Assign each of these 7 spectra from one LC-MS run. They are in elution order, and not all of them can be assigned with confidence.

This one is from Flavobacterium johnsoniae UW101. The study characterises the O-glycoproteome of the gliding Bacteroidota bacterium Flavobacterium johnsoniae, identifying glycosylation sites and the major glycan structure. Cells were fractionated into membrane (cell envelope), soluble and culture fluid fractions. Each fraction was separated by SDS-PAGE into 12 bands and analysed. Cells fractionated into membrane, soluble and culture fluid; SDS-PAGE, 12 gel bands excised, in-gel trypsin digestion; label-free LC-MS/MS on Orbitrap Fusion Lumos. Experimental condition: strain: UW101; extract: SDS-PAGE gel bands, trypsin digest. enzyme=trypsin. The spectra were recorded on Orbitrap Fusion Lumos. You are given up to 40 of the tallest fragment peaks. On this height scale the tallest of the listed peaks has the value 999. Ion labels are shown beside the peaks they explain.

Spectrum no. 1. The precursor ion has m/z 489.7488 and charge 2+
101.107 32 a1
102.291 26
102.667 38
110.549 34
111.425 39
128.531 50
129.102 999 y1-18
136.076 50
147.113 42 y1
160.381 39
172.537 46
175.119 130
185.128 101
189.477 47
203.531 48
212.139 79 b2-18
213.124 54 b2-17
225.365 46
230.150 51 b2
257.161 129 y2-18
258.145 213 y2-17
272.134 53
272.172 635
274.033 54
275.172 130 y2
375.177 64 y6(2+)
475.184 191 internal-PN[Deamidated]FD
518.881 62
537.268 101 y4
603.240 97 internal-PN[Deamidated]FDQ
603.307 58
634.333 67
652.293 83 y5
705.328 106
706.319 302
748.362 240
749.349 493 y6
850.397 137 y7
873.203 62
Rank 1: KTPN[Deamidated]FDQK (confidence 0.99)
Molecular formula: C43H67N11O15 | Matched intensity: 55% | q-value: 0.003

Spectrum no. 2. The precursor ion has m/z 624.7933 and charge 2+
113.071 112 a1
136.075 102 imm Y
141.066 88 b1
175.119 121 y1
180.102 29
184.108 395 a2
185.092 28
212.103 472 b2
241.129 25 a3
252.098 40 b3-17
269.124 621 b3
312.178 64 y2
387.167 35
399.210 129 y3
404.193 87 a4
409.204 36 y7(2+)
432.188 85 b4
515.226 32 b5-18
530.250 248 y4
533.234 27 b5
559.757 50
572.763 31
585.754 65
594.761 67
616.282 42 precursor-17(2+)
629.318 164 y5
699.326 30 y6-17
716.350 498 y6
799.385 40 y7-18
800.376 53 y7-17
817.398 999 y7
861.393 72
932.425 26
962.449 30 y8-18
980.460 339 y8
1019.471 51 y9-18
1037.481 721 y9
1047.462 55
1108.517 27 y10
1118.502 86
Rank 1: [Delta:H(2)C(2)]-NAGYTSVMSHR (confidence 0.90)
Matched intensity: 91% | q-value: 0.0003

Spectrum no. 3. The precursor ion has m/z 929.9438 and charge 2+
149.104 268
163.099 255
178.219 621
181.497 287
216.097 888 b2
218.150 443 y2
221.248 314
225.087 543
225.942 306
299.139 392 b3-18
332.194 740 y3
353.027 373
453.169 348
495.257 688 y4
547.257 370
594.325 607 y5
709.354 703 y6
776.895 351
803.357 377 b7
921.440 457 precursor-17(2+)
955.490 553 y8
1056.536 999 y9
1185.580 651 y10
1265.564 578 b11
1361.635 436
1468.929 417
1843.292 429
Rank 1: SQTDNKETFVDVYNAK (confidence 0.99)
Molecular formula: C80H123N21O30 | Matched intensity: 60% | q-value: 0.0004 | Peptide ends: one end was not made by the enzyme

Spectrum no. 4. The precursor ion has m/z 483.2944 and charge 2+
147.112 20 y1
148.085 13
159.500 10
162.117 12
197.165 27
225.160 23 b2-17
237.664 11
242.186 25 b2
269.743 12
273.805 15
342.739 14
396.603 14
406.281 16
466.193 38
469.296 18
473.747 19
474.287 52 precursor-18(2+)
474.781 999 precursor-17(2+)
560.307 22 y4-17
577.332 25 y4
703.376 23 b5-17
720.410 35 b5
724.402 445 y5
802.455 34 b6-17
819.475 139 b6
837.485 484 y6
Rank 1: KIFW[Dioxidation]LVK (confidence 0.90)
Molecular formula: C49H76N10O10 | Matched intensity: 91% | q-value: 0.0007

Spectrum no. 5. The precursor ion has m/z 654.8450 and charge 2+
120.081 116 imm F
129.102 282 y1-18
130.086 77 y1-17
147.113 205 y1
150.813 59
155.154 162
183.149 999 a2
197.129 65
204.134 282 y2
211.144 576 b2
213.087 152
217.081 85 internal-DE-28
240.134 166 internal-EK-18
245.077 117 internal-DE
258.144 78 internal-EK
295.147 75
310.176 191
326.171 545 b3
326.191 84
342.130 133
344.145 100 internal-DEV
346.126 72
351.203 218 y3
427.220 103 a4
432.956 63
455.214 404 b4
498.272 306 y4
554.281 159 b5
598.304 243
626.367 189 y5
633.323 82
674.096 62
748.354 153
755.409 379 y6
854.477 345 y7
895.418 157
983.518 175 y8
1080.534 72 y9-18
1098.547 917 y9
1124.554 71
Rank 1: [Delta:H(2)C(2)]-IADEVEKFFGK (confidence 0.75)

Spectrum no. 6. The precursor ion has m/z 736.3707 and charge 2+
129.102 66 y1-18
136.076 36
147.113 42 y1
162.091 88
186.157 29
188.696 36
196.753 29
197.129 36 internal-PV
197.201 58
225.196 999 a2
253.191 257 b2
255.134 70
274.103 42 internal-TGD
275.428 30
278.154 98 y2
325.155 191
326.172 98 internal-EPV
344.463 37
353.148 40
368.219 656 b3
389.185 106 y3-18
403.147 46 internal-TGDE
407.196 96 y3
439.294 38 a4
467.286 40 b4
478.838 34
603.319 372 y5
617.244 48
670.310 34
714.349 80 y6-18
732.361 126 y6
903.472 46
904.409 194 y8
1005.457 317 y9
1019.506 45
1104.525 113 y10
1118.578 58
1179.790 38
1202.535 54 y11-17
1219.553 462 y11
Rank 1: [Delta:H(2)C(2)]-IIDVTGDEPVEMK (confidence 0.85)
Matched intensity: 82% | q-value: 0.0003

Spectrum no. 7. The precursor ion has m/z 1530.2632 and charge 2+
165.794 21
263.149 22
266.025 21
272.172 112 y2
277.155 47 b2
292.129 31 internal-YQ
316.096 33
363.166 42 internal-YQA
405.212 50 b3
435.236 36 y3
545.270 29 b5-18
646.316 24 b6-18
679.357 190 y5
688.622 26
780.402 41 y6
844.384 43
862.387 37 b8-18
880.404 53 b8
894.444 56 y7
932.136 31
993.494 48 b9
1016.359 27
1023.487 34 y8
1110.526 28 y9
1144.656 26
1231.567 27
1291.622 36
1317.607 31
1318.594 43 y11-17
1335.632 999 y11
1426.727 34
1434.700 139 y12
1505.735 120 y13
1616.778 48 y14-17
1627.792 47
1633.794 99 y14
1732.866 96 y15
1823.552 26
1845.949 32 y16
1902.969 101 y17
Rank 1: IYQASTSELYGLVQAVPQSENTPFYPR picked at isotope +1 (confidence 0.99)
Molecular formula: C139H208N34O44 | Matched intensity: 85% | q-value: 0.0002